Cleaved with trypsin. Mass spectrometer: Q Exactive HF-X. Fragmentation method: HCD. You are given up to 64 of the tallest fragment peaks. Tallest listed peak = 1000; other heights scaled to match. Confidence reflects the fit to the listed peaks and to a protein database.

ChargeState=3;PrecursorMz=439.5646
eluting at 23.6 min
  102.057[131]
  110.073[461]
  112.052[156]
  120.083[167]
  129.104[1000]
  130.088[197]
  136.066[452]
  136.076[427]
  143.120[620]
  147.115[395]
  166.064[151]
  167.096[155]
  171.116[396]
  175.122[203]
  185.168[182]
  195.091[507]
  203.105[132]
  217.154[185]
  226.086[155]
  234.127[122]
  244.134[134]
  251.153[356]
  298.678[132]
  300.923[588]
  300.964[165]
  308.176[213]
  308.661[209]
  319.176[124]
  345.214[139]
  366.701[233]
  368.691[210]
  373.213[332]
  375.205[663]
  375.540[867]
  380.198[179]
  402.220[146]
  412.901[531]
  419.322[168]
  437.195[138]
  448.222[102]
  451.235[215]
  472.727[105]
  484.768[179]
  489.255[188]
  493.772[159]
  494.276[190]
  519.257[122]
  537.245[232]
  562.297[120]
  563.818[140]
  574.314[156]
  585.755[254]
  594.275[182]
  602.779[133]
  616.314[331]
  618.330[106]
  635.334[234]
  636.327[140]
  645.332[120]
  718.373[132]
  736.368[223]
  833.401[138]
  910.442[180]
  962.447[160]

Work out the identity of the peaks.
147.115 [y1 +K] | 373.213 [y3 +PE] | 736.368 [y6 +PEH] | 368.691 [y6^2] | 910.442 [y8 +SS] | 195.091 [b2 +GH] | 308.176 [b3 +L] | 494.276 [b5 +VS] | 129.104 [y1-18] | 130.088 [y1-17] | 718.373 [y6-18] | 167.096 [a2] | 102.057 [E immonium] | 110.073 [H immonium]

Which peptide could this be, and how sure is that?
GHLVSSPEHPEK [very high, 99%]

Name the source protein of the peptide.
Uncharacterized protein (MX635_08835, A0AAW8RE56, Carnobacterium divergens), residues 22 to 33; number of other genes with the same peptide: 1.

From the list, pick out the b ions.
b2, b3 and b5.

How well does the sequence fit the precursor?
theoretical_mz=439.5580; error=+15.1 ppm.